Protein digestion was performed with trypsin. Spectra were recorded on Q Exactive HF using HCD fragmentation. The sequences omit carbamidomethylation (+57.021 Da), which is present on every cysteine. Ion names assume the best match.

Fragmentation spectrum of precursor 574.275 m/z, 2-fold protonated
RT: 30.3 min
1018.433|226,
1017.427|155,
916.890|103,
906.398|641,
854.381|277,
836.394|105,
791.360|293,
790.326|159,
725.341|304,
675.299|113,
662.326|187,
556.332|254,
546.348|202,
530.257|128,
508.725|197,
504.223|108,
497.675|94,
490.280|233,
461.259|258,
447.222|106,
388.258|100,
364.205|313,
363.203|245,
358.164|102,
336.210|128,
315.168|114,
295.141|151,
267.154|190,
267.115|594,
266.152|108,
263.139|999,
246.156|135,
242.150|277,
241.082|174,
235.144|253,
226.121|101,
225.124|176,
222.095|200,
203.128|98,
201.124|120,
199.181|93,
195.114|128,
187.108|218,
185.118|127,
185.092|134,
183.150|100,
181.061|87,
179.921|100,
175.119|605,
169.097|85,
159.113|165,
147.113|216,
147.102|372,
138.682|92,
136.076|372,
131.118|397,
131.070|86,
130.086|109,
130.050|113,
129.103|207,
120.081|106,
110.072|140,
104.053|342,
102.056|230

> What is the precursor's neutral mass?
It comes to 1146.535 Da, via (m/z − 1.00728) × 2.

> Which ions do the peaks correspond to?
imm E at 102.056, imm M at 104.053, y1 at 175.119, b2-NH3 at 225.124, b2 at 242.150, y2 at 246.156, y4 at 490.280, y9-H2O++ at 508.725, y6 at 662.326, y8 at 906.398, y9-NH3 at 1017.427

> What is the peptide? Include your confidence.
LQDEGDMLAR
Match probability: 99%

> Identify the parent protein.
Outer dynein arm protein 1 (ODA1, A8JF70), residues 76 to 85.

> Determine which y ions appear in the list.
y1, y2, y4, y6 and y8.